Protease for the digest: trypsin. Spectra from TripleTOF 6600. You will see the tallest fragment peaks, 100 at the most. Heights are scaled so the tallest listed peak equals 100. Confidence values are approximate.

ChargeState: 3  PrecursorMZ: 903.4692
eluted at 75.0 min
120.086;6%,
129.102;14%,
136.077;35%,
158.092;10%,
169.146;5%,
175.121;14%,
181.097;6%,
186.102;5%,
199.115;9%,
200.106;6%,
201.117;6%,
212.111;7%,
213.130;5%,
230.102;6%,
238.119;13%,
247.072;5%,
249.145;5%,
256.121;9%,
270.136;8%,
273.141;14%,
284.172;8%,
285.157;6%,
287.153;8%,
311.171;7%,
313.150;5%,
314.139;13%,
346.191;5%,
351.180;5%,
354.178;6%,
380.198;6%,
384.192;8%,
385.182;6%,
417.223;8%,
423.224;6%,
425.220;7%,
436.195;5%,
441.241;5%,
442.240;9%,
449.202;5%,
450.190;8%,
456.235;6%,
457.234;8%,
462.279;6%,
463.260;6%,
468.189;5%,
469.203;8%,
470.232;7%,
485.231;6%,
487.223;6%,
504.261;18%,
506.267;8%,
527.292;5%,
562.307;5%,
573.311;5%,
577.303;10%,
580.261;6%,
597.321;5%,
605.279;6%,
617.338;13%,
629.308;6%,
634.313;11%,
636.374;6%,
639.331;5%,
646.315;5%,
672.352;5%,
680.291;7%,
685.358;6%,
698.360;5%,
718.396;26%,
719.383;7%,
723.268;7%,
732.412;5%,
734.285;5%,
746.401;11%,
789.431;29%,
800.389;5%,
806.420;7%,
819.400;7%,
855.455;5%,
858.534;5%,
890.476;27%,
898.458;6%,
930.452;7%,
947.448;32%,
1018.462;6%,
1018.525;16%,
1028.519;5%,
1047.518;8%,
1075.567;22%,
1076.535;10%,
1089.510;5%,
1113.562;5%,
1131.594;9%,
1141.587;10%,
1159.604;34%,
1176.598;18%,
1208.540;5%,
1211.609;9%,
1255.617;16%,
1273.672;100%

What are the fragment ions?
175.12 y1 +R
417.22 y4 +GQG
504.26 y5 +S
617.34 y6 +L
718.40 y7 +T
789.43 y8 +A
890.48 y9 +T
1018.53 y10 +Q
1075.57 y11 +G
1176.60 y12 +T
1273.67 y13 +P
462.28 b4
577.30 b5 +D
634.31 b6 +G
947.45 b9 +PTD
1159.60 b11 +VL
158.09 y1-NH3
487.22 y5-NH3
351.18 y7-NH3++
1255.62 y13-H2O
685.36 y14-NH3++
1028.52 b10-H2O
1141.59 b11-H2O
314.14 internal PTD
384.19 internal PTGQ
136.08 imm. Y

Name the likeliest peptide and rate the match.
KSVFDGPTDVLYLPTGQTATLSGQGR - 99%

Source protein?
5-deoxy-glucuronate isomerase (Cgl0161, Q8NTZ0), residues 75 to 100.

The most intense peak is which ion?
m/z: 1273.672 | Ion: y13 | Description: the last 13 residues (PTGQTATLSGQGR), charge 1+